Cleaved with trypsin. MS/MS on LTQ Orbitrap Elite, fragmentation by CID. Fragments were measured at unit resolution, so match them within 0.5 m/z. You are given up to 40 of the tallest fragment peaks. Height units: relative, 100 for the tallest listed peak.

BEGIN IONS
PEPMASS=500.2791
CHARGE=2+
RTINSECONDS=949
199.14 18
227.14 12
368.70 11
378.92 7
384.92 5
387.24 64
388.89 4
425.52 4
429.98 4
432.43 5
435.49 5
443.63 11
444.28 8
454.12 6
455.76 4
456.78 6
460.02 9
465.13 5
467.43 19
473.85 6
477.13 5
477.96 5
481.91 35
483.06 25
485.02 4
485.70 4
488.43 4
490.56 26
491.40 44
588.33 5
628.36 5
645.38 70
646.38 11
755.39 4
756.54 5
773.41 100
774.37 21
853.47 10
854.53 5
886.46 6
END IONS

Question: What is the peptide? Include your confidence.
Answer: IIKGYYDK (prob. 99%)

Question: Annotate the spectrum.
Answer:
- y4, 588.33
- y5 +G, 645.38
- y6 +K, 773.41
- y6(2+), 387.24
- y7 +I, 886.46
- y7(2+), 443.63
- b2 +II, 227.14
- b7, 853.47
- y5-NH3, 628.36
- y6-H2O, 755.39
- a2, 199.14
- precursor-H2O(2+), 491.40
- y5 M+1, 646.38
- y6 M+1, 774.37
- b7 M+1, 854.53

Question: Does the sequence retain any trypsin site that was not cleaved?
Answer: 1 skipped, after K3.

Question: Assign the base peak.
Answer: m/z: 773.41 | Ion: y6 | Description: the last 6 residues (KGYYDK), charge 1+

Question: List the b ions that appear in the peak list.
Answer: b2 and b7.

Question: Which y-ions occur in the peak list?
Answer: y4, y5, y6 and y7.